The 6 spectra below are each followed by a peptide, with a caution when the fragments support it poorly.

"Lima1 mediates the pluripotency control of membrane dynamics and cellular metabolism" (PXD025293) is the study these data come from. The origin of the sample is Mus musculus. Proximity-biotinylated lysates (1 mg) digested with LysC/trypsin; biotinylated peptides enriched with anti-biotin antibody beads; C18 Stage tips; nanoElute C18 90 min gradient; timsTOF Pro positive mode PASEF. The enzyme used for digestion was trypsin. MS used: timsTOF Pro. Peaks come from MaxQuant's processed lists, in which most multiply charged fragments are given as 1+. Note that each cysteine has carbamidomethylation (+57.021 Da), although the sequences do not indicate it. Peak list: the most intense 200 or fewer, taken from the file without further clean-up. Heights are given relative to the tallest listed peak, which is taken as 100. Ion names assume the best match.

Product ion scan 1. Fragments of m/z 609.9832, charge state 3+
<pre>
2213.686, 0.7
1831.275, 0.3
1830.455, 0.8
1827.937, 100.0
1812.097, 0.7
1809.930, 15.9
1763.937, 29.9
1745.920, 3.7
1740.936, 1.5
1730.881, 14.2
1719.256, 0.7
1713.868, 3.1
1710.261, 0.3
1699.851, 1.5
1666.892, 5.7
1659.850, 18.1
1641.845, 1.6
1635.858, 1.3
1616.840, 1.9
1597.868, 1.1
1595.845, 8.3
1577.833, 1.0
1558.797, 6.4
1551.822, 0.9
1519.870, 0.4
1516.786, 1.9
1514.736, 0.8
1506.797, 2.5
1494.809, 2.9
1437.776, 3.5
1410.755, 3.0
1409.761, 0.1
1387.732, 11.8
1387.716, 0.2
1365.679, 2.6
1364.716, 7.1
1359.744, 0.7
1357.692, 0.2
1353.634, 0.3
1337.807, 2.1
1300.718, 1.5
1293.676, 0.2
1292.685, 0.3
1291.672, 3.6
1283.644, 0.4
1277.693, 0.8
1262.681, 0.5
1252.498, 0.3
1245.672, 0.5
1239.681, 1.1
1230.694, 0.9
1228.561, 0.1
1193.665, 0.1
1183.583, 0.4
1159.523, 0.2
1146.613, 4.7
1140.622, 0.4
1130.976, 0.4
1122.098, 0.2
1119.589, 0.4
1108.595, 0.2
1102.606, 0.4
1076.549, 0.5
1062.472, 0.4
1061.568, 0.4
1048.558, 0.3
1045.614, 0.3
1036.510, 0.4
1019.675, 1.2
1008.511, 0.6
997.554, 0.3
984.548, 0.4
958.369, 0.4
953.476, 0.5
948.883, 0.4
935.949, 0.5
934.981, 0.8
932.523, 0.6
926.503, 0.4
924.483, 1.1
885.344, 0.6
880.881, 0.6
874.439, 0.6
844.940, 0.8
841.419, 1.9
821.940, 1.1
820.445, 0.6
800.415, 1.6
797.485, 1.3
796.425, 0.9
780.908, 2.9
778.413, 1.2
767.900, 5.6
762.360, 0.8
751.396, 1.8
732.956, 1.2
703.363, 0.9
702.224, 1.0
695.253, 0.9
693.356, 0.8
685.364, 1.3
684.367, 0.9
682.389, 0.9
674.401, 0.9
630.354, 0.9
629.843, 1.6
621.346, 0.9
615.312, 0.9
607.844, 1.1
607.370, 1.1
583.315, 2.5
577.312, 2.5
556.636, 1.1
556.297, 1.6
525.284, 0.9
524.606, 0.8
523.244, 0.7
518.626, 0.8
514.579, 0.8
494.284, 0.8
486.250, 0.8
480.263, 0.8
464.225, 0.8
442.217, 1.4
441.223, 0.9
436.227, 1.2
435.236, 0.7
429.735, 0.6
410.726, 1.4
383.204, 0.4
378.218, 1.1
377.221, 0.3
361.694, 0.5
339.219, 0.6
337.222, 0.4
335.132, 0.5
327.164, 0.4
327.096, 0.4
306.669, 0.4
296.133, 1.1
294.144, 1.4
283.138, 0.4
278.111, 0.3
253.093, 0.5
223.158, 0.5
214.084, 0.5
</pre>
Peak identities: 294.144 is y2 +M(ox)K; 441.223 is y3 +F; 1008.511 is y8; 1277.693 is y10 +LR; 1364.716 is y11 +S; 751.396 is y12++ +H; 1558.797 is y13 +G; 1659.850 is y14 +T; 1730.881 is y15 +A; 327.164 is b4; 464.225 is b5 +H; 820.445 is b8 +SLR; 410.726 is b8++; 629.843 is b12++; 1387.732 is b13 +E; 767.900 is b14++ +F; 841.419 is b15++ +M(ox); 1146.613 is y9-H2O; 1300.718 is y11-CH4SO; 1437.776 is y12-CH4SO; 1494.809 is y13-CH4SO; 1595.845 is y14-CH4SO; 1641.845 is y14-H2O; 1666.892 is y15-CH4SO; 1713.868 is y15-NH3; 685.364 is b13-H2O++; 1516.786 is b14-H2O; 436.227 is a5; 1827.937 is p; 296.133 is TGH internal; 494.284 is HSLR internal
Top candidate: PATGHSLRPLDIEFM(ox)K
Conf.: near certain
Mass error: -3.9 ppm; Intensity explained: 60%; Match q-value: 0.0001; Protein match: Septin-9 (Septin9, Q80UG5)

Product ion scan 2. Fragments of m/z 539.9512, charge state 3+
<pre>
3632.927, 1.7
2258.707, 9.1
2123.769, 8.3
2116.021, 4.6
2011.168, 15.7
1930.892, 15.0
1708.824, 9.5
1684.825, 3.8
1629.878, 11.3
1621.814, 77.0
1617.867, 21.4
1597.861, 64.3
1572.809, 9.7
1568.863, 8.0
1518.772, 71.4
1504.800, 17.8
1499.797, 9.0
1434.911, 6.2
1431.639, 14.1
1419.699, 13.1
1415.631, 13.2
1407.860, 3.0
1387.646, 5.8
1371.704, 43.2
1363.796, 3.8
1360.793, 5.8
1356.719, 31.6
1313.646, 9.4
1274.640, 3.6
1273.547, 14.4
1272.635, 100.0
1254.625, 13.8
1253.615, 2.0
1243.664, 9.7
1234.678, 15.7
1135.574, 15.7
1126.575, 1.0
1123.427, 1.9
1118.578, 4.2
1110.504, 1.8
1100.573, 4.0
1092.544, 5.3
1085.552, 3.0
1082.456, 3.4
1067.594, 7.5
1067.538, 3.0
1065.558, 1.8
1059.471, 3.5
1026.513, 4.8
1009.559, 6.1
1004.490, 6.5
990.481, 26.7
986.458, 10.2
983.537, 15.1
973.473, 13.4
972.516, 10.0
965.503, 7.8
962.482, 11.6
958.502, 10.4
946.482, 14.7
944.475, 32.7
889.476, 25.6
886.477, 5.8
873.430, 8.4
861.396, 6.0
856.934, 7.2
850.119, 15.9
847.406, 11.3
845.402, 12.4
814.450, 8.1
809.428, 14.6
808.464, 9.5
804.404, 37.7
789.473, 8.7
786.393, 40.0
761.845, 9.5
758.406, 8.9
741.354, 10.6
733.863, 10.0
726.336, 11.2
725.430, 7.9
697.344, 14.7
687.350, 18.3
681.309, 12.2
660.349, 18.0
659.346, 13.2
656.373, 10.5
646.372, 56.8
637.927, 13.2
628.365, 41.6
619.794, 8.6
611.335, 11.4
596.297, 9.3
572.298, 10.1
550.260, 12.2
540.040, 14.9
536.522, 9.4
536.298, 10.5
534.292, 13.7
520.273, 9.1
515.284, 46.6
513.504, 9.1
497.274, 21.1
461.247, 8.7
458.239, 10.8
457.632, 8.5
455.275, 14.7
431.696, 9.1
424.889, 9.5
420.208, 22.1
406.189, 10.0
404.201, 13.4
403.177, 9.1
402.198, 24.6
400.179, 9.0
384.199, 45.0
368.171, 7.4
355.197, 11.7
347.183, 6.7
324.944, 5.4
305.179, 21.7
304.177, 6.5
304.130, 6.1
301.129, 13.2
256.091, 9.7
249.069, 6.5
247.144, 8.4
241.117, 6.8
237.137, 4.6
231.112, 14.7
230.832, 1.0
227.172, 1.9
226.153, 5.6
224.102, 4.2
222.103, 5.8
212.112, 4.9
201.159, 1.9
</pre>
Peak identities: 305.179 is y3 +GTK; 402.198 is y4 +D(-h2o); 515.284 is y5 +L; 628.365 is y6 +L; 814.450 is y7 +W; 972.516 is y9 +TG; 1135.574 is y10 +Y; 1272.635 is y11 +H; 1371.704 is y12 +V; 1518.772 is y13 +F; 247.144 is b2 +VF; 804.404 is b7; 990.481 is b8 +W; 497.274 is y5-H2O; 611.335 is y6-NH3; 1254.625 is y11-H2O; 786.393 is b7-H2O; 1085.552 is b9-H2O; 962.482 is a8; 809.428 is p++; 256.091 is D(-h2o)GT internal; 458.239 is TGWL internal
Top candidate: VFVHYTGWLLD(-h2o)GTK
Conf.: toss-up
Could also be: VFVHYTGWLLDGT(-h2o)K (long shot)
These differ only in where the modification sits.

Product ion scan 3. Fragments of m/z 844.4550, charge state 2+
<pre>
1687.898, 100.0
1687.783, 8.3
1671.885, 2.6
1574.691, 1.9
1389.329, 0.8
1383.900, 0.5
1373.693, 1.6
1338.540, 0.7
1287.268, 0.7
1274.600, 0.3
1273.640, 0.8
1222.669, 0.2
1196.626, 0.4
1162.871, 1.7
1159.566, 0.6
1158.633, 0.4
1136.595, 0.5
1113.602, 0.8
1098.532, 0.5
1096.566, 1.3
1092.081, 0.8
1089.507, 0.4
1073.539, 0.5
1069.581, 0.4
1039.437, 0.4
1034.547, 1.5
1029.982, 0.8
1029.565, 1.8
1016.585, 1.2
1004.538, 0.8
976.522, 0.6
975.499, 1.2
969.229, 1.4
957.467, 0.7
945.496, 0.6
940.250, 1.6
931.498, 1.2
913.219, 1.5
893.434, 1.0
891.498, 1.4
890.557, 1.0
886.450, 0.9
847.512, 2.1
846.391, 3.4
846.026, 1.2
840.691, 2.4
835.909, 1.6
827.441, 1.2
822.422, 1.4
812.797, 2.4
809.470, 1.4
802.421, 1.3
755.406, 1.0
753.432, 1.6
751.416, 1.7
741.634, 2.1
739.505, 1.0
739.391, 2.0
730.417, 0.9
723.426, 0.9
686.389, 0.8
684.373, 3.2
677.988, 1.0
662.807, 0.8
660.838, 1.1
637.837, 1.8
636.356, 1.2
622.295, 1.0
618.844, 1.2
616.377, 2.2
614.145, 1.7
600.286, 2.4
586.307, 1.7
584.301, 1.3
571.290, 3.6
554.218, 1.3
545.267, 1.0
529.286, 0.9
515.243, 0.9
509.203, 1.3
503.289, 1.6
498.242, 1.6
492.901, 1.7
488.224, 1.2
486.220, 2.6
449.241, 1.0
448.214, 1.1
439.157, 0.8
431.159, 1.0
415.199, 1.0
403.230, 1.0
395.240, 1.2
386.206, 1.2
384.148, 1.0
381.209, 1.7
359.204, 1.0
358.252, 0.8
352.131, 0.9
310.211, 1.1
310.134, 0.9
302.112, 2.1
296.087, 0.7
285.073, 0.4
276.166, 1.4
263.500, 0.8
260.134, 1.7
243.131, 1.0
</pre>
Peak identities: 503.289 is y5; 616.377 is y6 +L; 753.432 is y7 +H; 1004.538 is y9 +NH; 739.391 is y13++; 571.290 is b5; 684.373 is b6 +I; 584.301 is b10-H2O++; 1687.898 is p
Top candidate: PLCSLINHHLSGLAR
Conf.: likely

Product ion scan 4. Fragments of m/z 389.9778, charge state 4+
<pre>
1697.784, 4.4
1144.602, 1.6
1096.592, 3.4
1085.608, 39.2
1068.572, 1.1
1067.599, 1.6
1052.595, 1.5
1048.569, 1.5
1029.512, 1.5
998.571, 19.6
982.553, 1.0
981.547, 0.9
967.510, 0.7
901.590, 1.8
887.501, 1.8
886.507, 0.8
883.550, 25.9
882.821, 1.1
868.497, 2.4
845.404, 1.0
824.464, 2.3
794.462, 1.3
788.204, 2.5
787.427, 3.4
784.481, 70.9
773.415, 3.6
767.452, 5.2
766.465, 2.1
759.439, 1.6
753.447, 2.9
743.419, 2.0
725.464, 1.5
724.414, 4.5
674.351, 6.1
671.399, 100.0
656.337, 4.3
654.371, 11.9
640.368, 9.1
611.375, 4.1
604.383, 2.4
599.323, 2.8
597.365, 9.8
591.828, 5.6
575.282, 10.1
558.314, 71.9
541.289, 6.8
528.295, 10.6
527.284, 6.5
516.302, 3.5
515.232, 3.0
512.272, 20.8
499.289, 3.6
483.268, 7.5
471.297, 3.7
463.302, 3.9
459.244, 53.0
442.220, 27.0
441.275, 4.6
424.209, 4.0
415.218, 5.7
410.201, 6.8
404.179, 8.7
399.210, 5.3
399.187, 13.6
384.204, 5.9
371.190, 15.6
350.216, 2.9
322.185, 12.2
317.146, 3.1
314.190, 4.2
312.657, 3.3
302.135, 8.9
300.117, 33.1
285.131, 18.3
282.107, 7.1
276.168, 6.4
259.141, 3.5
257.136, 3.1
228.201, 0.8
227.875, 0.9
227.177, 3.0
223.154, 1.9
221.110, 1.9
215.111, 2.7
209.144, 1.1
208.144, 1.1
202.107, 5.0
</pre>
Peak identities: 322.185 is y2 +FR; 459.244 is y3 +H; 558.314 is y4 +V; 671.399 is y5 +L; 784.481 is y6 +L; 883.550 is y7 +V; 998.571 is y8 +D; 1085.608 is y9 +S; 591.828 is y10++ +P; 674.351 is b6; 773.415 is b7 +V; 886.507 is b8 +L; 442.220 is y3-NH3; 541.289 is y4-NH3; 654.371 is y5-NH3; 767.452 is y6-NH3; 981.547 is y8-NH3; 1067.599 is y9-H2O; 1068.572 is y9-NH3; 656.337 is b6-H2O; 868.497 is b8-H2O; 982.553 is b9-NH3; 227.177 is LL internal; 276.168 is FK internal; 282.107 is PSD-H2O internal; 300.117 is PSD internal; 302.135 is SDV internal; 350.216 is LVH internal; 384.204 is VHF internal; 399.187 is PSDV internal; 415.218 is SDVL internal; 463.302 is LLVH internal; 512.272 is PSDVL internal
Top candidate: VFKPSDVLLVHFR
Conf.: near certain
Mass error: -3.5 ppm; Intensity explained: 73%; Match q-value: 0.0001; Protein match: Ataxin-2-like protein (Atxn2l, Q7TQH0)

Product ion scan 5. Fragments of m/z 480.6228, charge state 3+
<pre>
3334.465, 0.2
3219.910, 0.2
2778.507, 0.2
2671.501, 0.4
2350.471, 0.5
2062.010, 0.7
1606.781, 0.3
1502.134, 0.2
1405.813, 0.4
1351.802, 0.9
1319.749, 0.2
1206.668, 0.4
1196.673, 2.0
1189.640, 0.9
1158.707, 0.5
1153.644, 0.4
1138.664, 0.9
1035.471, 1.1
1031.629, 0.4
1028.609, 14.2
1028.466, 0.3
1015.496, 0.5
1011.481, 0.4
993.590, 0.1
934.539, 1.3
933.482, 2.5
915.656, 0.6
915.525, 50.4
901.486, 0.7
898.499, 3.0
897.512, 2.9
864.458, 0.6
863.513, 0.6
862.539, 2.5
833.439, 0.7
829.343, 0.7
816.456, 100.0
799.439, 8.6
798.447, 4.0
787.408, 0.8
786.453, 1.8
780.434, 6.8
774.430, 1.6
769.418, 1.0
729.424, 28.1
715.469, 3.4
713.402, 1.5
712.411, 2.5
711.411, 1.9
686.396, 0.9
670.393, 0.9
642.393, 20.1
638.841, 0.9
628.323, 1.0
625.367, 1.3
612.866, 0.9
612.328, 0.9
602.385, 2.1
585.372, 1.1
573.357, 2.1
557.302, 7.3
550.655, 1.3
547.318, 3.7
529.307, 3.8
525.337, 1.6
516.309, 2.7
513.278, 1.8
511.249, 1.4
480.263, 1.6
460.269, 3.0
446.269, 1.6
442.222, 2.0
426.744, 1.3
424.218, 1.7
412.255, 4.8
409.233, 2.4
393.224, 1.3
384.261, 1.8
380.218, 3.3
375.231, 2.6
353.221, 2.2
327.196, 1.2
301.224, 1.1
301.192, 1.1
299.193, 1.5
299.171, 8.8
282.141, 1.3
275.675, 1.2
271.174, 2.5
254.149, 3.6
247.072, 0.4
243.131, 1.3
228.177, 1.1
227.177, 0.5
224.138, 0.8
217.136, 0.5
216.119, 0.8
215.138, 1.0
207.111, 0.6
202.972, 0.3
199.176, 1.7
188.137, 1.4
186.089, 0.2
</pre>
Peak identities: 375.231 is y3 +SLR; 446.269 is y4 +A; 529.307 is y5 +T(-h2o); 642.393 is y6 +I; 729.424 is y7 +S; 816.456 is y8 +S; 915.525 is y9 +V; 1028.609 is y10 +I; 227.177 is b2 +LI; 412.255 is b4 +GQ; 525.337 is b5 +I; 271.174 is y2-NH3; 625.367 is y6-NH3; 711.411 is y7-H2O; 798.447 is y8-H2O; 897.512 is y9-H2O; 898.499 is y9-NH3; 1138.664 is y11-H2O; 384.261 is a4; 299.171 is IGQ internal
Top candidate: LIGQIVSSIT(-h2o)ASLR
Conf.: likely

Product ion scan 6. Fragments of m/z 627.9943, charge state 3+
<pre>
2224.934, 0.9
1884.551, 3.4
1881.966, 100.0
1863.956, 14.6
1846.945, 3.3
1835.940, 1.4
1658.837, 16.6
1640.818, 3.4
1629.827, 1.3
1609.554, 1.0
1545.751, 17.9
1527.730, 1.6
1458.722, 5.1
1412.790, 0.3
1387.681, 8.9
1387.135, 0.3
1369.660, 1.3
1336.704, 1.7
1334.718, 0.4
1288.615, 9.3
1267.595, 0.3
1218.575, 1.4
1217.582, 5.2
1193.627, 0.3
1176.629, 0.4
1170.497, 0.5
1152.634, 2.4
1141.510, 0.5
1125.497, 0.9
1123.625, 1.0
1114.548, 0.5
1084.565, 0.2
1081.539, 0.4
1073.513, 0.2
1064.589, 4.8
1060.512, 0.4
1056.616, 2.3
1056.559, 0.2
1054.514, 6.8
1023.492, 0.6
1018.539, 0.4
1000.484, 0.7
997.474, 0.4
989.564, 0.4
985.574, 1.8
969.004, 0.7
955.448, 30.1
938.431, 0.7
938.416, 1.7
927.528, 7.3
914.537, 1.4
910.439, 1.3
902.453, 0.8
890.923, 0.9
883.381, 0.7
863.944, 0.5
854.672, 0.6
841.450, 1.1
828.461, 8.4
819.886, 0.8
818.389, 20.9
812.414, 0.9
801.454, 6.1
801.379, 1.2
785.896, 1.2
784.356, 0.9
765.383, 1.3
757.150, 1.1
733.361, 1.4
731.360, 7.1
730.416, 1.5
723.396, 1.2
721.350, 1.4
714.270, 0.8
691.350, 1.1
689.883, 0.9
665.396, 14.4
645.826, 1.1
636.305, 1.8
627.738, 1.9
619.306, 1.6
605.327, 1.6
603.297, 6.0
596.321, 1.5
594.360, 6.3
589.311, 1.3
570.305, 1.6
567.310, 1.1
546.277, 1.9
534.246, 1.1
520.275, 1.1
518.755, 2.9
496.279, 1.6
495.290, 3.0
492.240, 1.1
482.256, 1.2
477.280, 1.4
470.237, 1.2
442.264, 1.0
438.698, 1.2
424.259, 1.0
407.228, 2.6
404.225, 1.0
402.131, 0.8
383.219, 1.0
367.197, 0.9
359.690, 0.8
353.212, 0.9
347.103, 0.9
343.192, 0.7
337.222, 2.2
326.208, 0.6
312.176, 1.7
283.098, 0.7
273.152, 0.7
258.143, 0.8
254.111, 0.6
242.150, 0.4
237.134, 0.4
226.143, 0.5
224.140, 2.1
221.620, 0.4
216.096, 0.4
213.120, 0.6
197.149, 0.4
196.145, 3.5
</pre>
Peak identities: no ion series assigned
Top candidate: no peptide assigned